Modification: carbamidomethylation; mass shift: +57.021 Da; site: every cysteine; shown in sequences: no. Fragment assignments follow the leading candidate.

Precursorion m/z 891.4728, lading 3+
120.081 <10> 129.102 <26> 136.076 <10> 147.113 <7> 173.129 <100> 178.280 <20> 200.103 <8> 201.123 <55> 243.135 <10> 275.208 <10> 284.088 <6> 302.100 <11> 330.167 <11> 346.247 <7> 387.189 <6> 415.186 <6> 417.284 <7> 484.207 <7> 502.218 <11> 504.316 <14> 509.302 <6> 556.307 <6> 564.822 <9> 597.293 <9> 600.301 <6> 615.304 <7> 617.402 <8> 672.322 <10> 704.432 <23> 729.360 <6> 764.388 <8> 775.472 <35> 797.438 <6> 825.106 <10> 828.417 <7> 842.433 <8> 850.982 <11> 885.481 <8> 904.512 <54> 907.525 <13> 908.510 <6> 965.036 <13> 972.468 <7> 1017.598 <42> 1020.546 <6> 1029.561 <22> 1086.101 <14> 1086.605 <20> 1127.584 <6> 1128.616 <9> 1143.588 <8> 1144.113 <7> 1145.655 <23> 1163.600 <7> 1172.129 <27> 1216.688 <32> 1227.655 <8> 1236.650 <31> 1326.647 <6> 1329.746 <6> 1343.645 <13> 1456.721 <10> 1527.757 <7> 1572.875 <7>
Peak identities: 147.113 y1+ +K | 275.208 y2+ +K | 346.247 y3+ +A | 417.284 y4+ +A | 504.316 y5+ +S | 617.402 y6+ +L | 704.432 y7+ +S | 775.472 y8+ +A | 904.512 y9+ +E | 1017.598 y10+ +L | 509.302 y10++ | 1145.655 y11+ +Q | 1216.688 y12+ +A | 1572.875 y15+ +DQI | 850.982 y16++ +K | 907.525 y17++ +L | 965.036 y18++ +D | 1029.561 y19++ +E | 1086.101 y20++ +L | 1172.129 y22++ +GD | 1236.650 y23++ +E | 201.123 b2+ +SL | 330.167 b3+ +E | 387.189 b4+ +G | 502.218 b5+ +D | 615.304 b6+ +L | 1343.645 b12+ | 672.322 b12++ | 1456.721 b13+ +I | 1527.757 b14+ +A | 764.388 b14++ | 828.417 b15++ +Q | 129.102 y1-H2O+ | 564.822 y11-NH3++ | 1020.546 y19-H2O++ | 1227.655 y23-H2O++ | 484.207 b5-H2O+ | 597.293 b6-H2O+ | 173.129 a2+ | 885.481 prec-H2O+++ | 200.103 internal AQ | 243.135 internal LE | 284.088 internal EGD-H2O | 302.100 internal EGD | 415.186 internal LEGD | 1086.605 y20++ iso1
Sequence: SLEGDLEDLKDQIAQLEASLSAAKK
Certainty: confident, 99%
Chemical formula: C114H194N30O43
Cleavages seen: 22 of 24
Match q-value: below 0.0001
Protein match: Lamin-B1 (Lmnb1, P14733)
Protein positions: 159-183

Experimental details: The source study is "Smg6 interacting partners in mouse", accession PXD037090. organism=Mus musculus. Sample conditions: material: chromatoid body from testis; genotype: Smg6 germ-cell conditional knockout (Ngn3-Cre); extract: DDX4 immunoprecipitation (chromatoid body isolation). Proteins were subjected to digestion with trypsin. Acquired on LTQ Orbitrap Elite with HCD.